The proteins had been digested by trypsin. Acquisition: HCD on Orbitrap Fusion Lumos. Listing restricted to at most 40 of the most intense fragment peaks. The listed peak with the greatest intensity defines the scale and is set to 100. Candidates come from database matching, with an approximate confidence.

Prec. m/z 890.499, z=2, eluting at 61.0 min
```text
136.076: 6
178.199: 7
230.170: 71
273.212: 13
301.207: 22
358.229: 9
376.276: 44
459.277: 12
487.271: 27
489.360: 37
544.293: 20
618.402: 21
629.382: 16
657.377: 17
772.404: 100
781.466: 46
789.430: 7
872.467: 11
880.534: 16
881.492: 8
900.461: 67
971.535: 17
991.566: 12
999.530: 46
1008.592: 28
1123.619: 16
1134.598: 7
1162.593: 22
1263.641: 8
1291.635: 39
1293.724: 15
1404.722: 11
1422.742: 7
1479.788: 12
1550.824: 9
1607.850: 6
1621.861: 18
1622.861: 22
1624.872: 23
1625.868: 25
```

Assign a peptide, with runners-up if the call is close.
(+229.16)-AGEGLDQVYELK(+229.16) - high

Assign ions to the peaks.
136.08 -> Y immonium; 230.17 -> whole tag; 273.21 -> a1; 301.21 -> b1; 358.23 -> b2; 376.28 -> y1; 459.28 -> a3; 487.27 -> b3; 489.36 -> y2; 544.29 -> b4; 618.40 -> y3; 629.38 -> a5; 657.38 -> b5; 772.40 -> b6; 781.47 -> y4; 872.47 -> a7; 880.53 -> y5; 881.49 -> p-H2O²⁺; 900.46 -> b7; 971.54 -> a8; 991.57 -> y6-NH3; 999.53 -> b8; 1008.59 -> y6; 1123.62 -> y7; 1134.60 -> a9; 1162.59 -> b9; 1263.64 -> a10; 1291.64 -> b10; 1293.72 -> y9; 1404.72 -> b11; 1479.79 -> y11

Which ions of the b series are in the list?
b1, b2, b3, b4, b5, b6, b7, b8, b9, b10 and b11.